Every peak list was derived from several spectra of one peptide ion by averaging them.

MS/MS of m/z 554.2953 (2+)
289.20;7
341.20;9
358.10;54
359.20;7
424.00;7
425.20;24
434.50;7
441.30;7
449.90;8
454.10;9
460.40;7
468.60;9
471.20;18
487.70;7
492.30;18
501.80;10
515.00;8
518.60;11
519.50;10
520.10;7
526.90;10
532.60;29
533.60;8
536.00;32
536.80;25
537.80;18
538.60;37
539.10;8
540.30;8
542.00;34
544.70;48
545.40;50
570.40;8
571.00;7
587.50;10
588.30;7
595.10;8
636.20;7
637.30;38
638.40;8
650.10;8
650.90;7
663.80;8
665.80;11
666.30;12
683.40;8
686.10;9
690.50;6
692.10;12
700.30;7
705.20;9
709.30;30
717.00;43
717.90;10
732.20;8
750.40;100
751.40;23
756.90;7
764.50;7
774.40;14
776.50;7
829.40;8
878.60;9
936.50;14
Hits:
1. NGWLVLYDK | 0.99
Modified residues: none
Calculated mass: 1106.5760 Da
Share of listed intensity explained: 37%
Bond coverage: 5 of 8
Organism: Schizosaccharomyces pombe
Fragment annotation: 358.10 (b3+); 359.20 (b3+ M+1); 425.20 (y3+); 454.10 (b4-NH3+); 471.20 (b4+); 545.40 (precursor-H2O++); 570.40 (b5+); 637.30 (y5+); 638.40 (y5+ M+1); 666.30 (b6-NH3+); 683.40 (b6+); 750.40 (y6+); 751.40 (y6+ M+1); 829.40 (b7-NH3+); 936.50 (y7+)

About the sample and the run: Sample organism: Schizosaccharomyces pombe. Method used for fragmentation: CID. Low-resolution MS/MS; allow 0.5 m/z on fragment masses.